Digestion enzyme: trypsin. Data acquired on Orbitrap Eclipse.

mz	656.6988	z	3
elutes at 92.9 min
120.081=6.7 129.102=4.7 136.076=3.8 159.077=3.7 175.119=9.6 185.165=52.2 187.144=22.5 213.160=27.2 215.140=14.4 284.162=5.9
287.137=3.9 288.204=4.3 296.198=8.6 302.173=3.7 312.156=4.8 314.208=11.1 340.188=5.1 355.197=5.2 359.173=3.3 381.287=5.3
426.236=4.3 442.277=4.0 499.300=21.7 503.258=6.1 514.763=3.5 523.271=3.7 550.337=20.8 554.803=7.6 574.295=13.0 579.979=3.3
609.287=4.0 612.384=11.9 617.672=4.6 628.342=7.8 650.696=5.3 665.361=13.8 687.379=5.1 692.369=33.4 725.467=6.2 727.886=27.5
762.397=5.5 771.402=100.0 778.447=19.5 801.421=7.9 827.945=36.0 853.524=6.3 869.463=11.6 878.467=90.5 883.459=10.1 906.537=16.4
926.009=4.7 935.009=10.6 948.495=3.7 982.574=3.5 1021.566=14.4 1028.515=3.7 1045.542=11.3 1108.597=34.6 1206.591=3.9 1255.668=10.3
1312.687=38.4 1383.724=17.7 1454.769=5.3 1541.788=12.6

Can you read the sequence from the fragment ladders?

The neutral mass of the precursor (m/z 656.6988, 3+) is 1967.075 Da.

Reading the y ions from the C-terminus, with water plus a proton (19.018) as the start:
y1 175.119: +156.101 = R
y2 288.204: +113.085 = L/I
y4 550.337: +262.133 = possibly V + Y (order not shown)
y5 665.361: +115.024 = D
y6 778.447: +113.086 = L/I
y7 906.537: +128.090 = K
y8 1021.566: +115.029 = D
y9 1108.597: +87.031 = S
y10 1255.668: +147.071 = F
y11 1312.687: +57.019 = G
y12 1383.724: +71.037 = A
y13 1454.769: +71.045 = A
y14 1541.788: +87.019 = S
Taking the last y ion from MH+ leaves 426.29 = a gap of unknown composition

The b ladder begins at 1.007 (a proton) and is read from the N-terminus:
b2 213.160: +212.153 = possibly L/I + V (order not shown)
b3 314.208: +101.048 = T

The complement of y 1541.788 lies 113.09 from b 314.208: L/I

What the steps support is [gap 212.153]TLSAAGFSDKLD[gap 262.133]LR; they leave the rest open. L = Leu or Ile.

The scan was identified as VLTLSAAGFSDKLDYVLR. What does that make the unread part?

VL weighs 212.152, for the gap of 212.153.
YV weighs 262.132, for the gap of 262.133.
Calculated mass 1967.073 Da; observed 1967.075 Da.

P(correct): 0.99
Peak labels:
| m/z | ion |
|---|---|
| 175.119 | y1 |
| 288.204 | y2 |
| 550.337 | y4 |
| 665.361 | y5 |
| 778.447 | y6 |
| 906.537 | y7 |
| 1021.566 | y8 |
| 1108.597 | y9 |
| 554.803 | y9++ |
| 1255.668 | y10 |
| 628.342 | y10++ |
| 1312.687 | y11 |
| 1383.724 | y12 |
| 692.369 | y12++ |
| 1454.769 | y13 |
| 727.886 | y13++ |
| 1541.788 | y14 |
| 771.402 | y14++ |
| 827.945 | y15++ |
| 878.467 | y16++ |
| 935.009 | y17++ |
| 213.160 | b2 |
| 314.208 | b3 |
| 762.397 | y14-H2O++ |
| 869.463 | y16-H2O++ |
| 926.009 | y17-H2O++ |
| 296.198 | b3-H2O |
| 185.165 | a2 |
| 650.696 | parent-H2O+++ |
| 159.077 | internal SA |
| 187.144 | internal LT-CO |
| 215.140 | internal LT |
| 284.162 | internal TLS-H2O |
| 287.137 | internal SAAG |
| 302.173 | internal TLS |
| 120.081 | imm F |
| 136.076 | imm Y |